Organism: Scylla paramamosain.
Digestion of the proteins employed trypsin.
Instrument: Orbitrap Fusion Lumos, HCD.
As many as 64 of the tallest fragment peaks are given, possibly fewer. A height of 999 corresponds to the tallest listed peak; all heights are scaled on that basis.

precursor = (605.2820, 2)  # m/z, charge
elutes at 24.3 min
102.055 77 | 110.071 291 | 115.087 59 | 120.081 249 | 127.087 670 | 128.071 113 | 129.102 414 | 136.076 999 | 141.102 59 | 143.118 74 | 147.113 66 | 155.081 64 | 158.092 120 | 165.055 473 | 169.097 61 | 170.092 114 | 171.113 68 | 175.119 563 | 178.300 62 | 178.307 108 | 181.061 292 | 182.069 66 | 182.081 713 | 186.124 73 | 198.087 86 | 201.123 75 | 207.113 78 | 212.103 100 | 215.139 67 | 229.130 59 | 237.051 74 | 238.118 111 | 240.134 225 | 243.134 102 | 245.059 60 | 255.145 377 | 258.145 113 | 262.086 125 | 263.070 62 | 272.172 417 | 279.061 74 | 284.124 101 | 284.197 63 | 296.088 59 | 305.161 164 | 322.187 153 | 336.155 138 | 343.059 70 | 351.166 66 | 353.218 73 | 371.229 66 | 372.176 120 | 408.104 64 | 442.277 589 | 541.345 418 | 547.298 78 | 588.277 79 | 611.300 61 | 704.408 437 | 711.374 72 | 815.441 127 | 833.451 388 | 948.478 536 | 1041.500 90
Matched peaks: 175.119: y1 +R, 272.172: y2 +P, 442.277: y4 +GI, 541.345: y5 +V, 704.408: y6 +Y, 833.451: y7 +E, 948.478: y8 +D, 262.086: b2 +NM[+15.9949], 158.092: y1-NH3, 255.145: y2-NH3, 815.441: y7-H2O, 198.087: b2-CH4SO, 245.059: b2-NH3, 143.118: internal-GI-CO, 171.113: internal-GI, 263.070: internal-M[+15.9949]D, 102.055: E immonium, 136.076: Y immonium
ID: NM[+15.9949]DEYVGIPR
Reliability: confident, 99%
Mods: oxidation on M2
Precursor error: -0.1 ppm
Intensity explained: 46%
Cleavages seen: 7 of 9
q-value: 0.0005
Protein: Glucosamine-6-phosphate isomerase (O3P69_013389, A0AAW0TZY7)
Position in protein: 134-143
Species: Scylla paramamosain
Stretches of unproven order: N1-M2, G7-I8